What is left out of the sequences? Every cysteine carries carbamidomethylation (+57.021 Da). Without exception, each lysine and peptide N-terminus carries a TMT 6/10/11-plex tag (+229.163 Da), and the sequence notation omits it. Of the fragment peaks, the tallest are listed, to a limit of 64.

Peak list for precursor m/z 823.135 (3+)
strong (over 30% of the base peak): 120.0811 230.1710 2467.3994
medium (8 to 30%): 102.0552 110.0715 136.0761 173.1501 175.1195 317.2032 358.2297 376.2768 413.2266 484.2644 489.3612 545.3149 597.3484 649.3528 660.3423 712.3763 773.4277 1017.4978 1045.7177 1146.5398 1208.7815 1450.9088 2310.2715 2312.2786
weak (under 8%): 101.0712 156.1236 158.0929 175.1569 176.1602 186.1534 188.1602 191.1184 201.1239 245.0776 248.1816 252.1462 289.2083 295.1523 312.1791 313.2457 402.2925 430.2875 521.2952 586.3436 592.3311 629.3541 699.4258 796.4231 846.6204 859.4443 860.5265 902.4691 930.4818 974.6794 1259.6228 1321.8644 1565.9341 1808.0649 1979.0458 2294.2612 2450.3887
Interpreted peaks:
imm Q 101.07
imm E 102.06
imm Y 136.08
whole tag 230.17
a1 289.21
b1 317.20
y1 376.28
a2 402.29
b2 430.29
y2 489.36
b3 545.31
b4 660.34
b5 773.43
y3 846.62
b6 902.47
y4 974.68
b7 1017.50
y5 1045.72
b8 1146.54
y6 1208.78
b9 1259.62
y7 1321.86
y8 1450.91
y9 1565.93
y11 1808.06
b13 1979.05
precursor 2467.40
Peptide matches:
- SIDDLEDELYAQKLK - 99%
Chemical formula: C102[13C]12H186N21[15N]3O35; Calculated mass: 2466.3826 Da; Intensity explained: 54%; Cleavages seen: 14 of 14; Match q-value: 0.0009; Protein's organism: Homo sapiens; Measured neutral mass: 2466.383 Da

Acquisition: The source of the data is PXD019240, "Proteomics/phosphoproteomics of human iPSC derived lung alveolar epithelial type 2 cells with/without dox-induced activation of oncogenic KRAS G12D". The sample originates from Homo sapiens. Conditions of this sample: strain: iPSC line with NKX2-1 GFP and SFTPC tdTomato reporters; material: iPSC-derived alveolar epithelial type 2 cells; genotype: doxycycline-inducible KRAS G12D in AAVS1; extract: whole proteome; tmt mix: doxycycline vs vehicle. The peptides come from proteins digested with trypsin. The spectra were recorded on Q Exactive HF-X. The peak lists were processed by MaxQuant, which moves fragments of known charge to their 1+ m/z.